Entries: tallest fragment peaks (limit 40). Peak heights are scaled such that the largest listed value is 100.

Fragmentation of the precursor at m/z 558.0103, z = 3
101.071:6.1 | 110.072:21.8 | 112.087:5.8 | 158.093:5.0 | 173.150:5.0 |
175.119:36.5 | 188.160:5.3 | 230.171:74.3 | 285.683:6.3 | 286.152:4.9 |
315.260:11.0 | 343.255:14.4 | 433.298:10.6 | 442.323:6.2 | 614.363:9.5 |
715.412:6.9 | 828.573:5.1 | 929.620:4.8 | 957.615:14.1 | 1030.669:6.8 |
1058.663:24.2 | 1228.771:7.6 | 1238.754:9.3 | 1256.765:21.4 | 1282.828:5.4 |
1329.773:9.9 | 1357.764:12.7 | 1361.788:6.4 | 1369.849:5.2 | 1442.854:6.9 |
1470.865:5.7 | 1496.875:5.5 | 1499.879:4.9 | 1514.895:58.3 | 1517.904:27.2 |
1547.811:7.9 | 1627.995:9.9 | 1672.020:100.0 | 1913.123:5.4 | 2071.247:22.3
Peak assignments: [(175.119, "y1"), (614.363, "y5"), (715.412, "y6"), (1329.773, "y9"), (343.255, "b1"), (828.573, "b3"), (957.615, "b4"), (1058.663, "b5"), (1256.765, "b7"), (1369.849, "b8"), (158.093, "y1-NH3"), (286.152, "y2-NH3"), (1238.754, "b7-H2O"), (315.260, "a1"), (929.620, "a4"), (1030.669, "a5"), (1228.771, "a7"), (1672.020, "prec"), (101.071, "Q immonium"), (112.087, "R-NH3 immonium"), (230.171, "tag ion")]
Proposed peptide: [TMT6plex]-IQK[TMT6plex]ETPTLQR, 0.99
Mods: a TMT 6/10/11-plex tag on the N-terminus and a TMT 6/10/11-plex tag on K3
Formula: C68[13C]8H132N18[15N]2O21
Precursor error: +0.3 ppm
Explained intensity: 62%
Cleavages seen: 7 of 9
From protein: Patatin-like phospholipase domain-containing protein 6 (PNPLA6, Q8IY17)
Taxon: Homo sapiens
Precursor neutral mass: 1671.009 Da
Residues whose order the peaks leave open: Q2-K3, P6-T7

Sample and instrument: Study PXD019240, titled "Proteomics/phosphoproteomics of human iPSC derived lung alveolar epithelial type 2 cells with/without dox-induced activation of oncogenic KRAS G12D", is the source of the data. Sample species: Homo sapiens. Experimental condition: strain: iPSC line with NKX2-1 GFP and SFTPC tdTomato reporters; material: iPSC-derived alveolar epithelial type 2 cells; genotype: doxycycline-inducible KRAS G12D in AAVS1; extract: whole proteome; tmt mix: doxycycline vs vehicle. Digestion protease: trypsin. These spectra were measured on Q Exactive HF-X. The peak lists were processed by MaxQuant, which moves fragments of known charge to their 1+ m/z.